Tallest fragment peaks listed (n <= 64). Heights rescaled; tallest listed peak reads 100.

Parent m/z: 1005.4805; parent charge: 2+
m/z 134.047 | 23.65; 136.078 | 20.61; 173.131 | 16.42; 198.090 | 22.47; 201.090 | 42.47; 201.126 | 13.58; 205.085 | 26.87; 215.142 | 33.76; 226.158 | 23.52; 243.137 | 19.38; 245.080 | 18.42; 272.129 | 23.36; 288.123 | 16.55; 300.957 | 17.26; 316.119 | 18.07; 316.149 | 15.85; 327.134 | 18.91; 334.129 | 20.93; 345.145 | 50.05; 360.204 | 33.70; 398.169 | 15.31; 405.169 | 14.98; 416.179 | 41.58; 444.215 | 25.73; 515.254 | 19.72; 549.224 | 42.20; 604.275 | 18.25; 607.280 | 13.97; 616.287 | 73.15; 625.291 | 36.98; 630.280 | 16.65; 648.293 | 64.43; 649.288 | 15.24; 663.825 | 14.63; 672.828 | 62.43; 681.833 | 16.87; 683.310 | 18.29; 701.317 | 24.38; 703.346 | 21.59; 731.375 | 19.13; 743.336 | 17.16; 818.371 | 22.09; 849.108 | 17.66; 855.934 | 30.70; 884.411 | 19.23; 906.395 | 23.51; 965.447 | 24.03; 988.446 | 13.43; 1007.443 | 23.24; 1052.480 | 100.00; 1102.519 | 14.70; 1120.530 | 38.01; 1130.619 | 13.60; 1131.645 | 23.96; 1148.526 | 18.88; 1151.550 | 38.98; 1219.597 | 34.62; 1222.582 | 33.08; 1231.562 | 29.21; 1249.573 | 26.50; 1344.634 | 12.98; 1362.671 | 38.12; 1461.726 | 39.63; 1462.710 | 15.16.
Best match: ELPKGDDETYTIVGSAEAD [secure]
Modifications: none | Monoisotopic mass: 2008.9113 Da | Bonds covered: 10 of 18 | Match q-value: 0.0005 | Protein: Transcription elongation factor GreA (greA, A0A1D2L036) | Residues: 111-129 | Order not shown by the fragments: E1-L2, P3-E8, T9-Y10, G14-S15
Matched peaks: y1 (134.047), Y immonium (136.078), y2 (205.085), a2 (215.142), b2 (243.137), internal-AEA (272.129), internal-SAE (288.123), y3-18 (316.119), y3 (334.129), internal-GSAE (345.145), y4 (405.169), y6 (549.224), b11-18^2 (616.287), b11^2 (625.291), y7-18 (630.280), y7 (648.293), b12-18^2 (672.828), b12^2 (681.833), b13^2 (731.375), b8 (884.411), a10 (1120.530), b10 (1148.526), b11-18 (1231.562), b11 (1249.573), b12 (1362.671), b13 (1461.726)

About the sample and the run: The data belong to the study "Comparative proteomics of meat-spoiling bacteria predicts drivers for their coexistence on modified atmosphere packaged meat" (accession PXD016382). Experimental condition: material: bacterial cells; medium: meat simulation medium; time: exponential growth phase. Peptides were generated by digestion with trypsin. Mass spectrometer: Q Exactive HF-X. Fragmentation method: HCD.